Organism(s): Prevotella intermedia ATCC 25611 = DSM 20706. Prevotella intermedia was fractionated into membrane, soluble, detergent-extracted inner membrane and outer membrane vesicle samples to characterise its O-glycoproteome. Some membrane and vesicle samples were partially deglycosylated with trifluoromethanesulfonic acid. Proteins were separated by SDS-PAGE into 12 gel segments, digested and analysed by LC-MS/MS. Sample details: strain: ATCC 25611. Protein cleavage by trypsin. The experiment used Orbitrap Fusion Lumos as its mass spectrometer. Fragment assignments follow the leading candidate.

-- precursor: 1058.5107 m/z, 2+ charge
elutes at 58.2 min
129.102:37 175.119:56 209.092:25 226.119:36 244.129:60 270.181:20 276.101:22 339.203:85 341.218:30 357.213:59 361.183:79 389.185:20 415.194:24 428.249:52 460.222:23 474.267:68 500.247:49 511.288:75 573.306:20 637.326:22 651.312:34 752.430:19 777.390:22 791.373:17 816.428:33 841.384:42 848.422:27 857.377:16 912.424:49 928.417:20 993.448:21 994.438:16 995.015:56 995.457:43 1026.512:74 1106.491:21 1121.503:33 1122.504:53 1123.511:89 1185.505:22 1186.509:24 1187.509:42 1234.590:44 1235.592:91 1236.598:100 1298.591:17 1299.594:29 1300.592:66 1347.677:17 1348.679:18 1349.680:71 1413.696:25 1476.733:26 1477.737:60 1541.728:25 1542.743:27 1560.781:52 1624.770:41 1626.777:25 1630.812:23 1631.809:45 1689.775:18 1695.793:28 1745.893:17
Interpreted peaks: y(1) (175.119), b(2)-H2O (226.119), b(2) (244.129), b(3)-H2O (339.203), b(3) (357.213), y(3) (361.183), int(M[+15.9949]QI) (389.185), b(4) (428.249), int(LAM[+15.9949]Q) (460.222), y(4) (474.267), b(5)-CH4SO (511.288), y(5) (637.326), b(7)-CH4SO (752.430), b(7) (816.428), y(7) (857.377), y(8) (928.417), parent-CH4SO^2 (1026.512), y(10) (1187.509), y(11) (1300.592), y(12) (1413.696), y(13) (1541.728), y(13) isotope (1542.743), b(14)-H2O (1624.770)
Top candidate: DKLAM[+15.9949]QIIQMAGM[+31.9898]YLGER (fairly confident, 85%)
Modified residues: oxidation on M5 and dioxidation on M13; Precursor error: -4.5 ppm; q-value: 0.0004; Measured neutral mass: 2115.007 Da